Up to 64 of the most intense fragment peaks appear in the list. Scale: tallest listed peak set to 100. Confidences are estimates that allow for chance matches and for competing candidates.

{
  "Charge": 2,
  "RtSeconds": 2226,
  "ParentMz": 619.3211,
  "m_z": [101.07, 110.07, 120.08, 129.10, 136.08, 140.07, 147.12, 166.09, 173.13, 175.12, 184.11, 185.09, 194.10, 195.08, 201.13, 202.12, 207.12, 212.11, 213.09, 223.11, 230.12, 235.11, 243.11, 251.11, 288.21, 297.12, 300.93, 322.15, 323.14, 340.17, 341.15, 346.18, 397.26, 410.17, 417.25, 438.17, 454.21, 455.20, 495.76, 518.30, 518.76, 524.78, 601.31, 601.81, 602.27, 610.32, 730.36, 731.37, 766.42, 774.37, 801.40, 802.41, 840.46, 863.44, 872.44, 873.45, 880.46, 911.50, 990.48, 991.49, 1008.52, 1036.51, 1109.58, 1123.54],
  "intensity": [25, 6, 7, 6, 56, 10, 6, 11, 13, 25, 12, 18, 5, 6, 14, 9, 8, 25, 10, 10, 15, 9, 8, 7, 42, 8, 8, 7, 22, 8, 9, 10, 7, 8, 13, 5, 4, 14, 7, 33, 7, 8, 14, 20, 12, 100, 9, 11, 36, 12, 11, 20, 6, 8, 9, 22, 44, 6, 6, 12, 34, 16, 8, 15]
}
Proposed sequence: QTQNFTTEIR [99%]
Mods: none
Elemental formula: C52H84N16O19
Calculated monoisotopic mass: 1236.6099 Da
Matched intensity: 51%
Bond coverage: 8 of 9
Source protein: Fe-S cluster assembly protein SufD (sufD, A0A1D2LDN5)
Residues: 296-305
Measured neutral mass: 1236.628 Da
Order taken from the database: F5-T6
Marked peaks: a1 at 101.07, immonium F at 120.08, y1 at 175.12, a2 at 202.12, b2-18 at 212.11, b2-17 at 213.09, b2 at 230.12, internal QN at 243.11, y2 at 288.21, b3-18 at 340.17, b3-17 at 341.15, y3 at 417.25, b4-18 at 454.21, b4-17 at 455.20, y8-18^2+ at 495.76, y4 at 518.30, b5-17 at 602.27, parent-18^2+ at 610.32, y6 at 766.42, y7-17 at 863.44, y7 at 880.46, y8 at 1008.52, y9 at 1109.58

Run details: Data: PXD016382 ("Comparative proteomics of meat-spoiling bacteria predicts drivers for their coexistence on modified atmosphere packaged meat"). Conditions of this sample: material: bacterial cells; medium: meat simulation medium; time: exponential growth phase. Proteolysis was carried out with trypsin. Spectra were acquired by HCD fragmentation; the instrument was Q Exactive HF-X.